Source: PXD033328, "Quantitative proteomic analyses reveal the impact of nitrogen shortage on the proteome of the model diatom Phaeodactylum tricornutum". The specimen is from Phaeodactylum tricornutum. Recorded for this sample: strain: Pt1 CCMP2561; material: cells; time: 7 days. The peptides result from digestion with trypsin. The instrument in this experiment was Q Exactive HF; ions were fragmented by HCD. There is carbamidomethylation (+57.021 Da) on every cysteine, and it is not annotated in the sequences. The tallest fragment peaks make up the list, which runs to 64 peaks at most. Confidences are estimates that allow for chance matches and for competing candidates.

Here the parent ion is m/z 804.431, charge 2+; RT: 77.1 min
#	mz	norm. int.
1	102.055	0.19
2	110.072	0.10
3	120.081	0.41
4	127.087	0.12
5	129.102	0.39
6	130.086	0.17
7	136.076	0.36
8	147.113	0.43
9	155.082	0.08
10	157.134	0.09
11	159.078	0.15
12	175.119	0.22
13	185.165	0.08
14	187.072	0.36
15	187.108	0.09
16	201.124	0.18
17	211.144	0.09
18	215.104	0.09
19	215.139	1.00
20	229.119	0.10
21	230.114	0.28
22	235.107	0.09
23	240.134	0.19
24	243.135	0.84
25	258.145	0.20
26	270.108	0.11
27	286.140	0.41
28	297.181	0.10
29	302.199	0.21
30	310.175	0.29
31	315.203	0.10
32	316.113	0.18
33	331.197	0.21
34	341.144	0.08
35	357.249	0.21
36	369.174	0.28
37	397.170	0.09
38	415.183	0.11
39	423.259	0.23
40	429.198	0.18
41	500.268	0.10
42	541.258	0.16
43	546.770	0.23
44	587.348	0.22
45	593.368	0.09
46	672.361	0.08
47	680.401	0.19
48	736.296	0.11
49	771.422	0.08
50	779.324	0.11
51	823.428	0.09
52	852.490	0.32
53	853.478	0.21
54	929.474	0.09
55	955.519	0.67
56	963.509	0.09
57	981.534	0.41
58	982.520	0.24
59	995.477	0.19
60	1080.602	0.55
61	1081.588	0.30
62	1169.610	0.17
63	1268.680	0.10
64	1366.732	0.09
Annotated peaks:
147.113 y1 +K
310.175 y2 +Y
423.259 y3 +L
593.368 y5 +GL
680.401 y6 +S
852.490 y8 +TA
981.534 y9 +E
1080.602 y10 +V
243.135 b2 +LE
429.198 b4 +EG
129.102 y1-H2O
130.086 y1-NH3
963.509 y9-H2O
215.139 a2
240.134 SGL-H2O internal
258.145 SGL internal
286.140 EGV internal
316.113 EEG internal
415.183 EEGV internal
102.055 E immonium
136.076 Y immonium
Leading candidate: LEEGVVETASGLLYK, 99%
PTMs: none
Theoretical neutral mass: 1606.8454 Da
Bonds covered: 10 of 14
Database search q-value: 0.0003
Taxon: Phaeodactylum tricornutum